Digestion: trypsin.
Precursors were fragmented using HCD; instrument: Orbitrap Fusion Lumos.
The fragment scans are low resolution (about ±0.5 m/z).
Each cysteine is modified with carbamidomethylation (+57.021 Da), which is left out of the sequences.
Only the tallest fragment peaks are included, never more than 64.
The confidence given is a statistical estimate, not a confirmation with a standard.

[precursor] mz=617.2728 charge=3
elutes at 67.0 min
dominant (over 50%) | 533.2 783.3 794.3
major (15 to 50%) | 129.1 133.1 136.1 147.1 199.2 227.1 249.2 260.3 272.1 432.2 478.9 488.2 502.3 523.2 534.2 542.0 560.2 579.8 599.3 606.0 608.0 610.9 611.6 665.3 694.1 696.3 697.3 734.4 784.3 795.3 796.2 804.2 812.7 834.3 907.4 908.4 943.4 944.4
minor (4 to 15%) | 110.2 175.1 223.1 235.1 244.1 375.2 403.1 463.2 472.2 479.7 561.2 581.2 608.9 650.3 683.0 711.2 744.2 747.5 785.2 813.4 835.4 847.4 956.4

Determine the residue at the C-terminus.
Arginine, symbol R.

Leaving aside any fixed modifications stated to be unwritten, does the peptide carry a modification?
Modifications to report: none.

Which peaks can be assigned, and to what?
{"175.1": "y1 +R", "272.1": "y2 +P", "432.2": "y3 +C", "533.2": "y4 +T", "696.3": "y5 +Y", "783.3": "y6 +S", "943.4": "y7 +C", "472.2": "y7²⁺", "665.3": "b5", "794.3": "b6 +E", "907.4": "b7 +L", "488.2": "b4-NH3", "650.3": "b10-H2O²⁺", "611.6": "p-H2O³⁺", "136.1": "immonium Y", "697.3": "y5 M+1", "784.3": "y6 M+1", "795.3": "b6 M+1", "908.4": "b7 M+1", "944.4": "y7 M+1"}

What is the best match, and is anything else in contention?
{"KTFQCELCSYTCPR": 0.99}

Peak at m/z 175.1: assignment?
Assignment for m/z 175.1: y1, i.e. the last residue (R), charge 1+.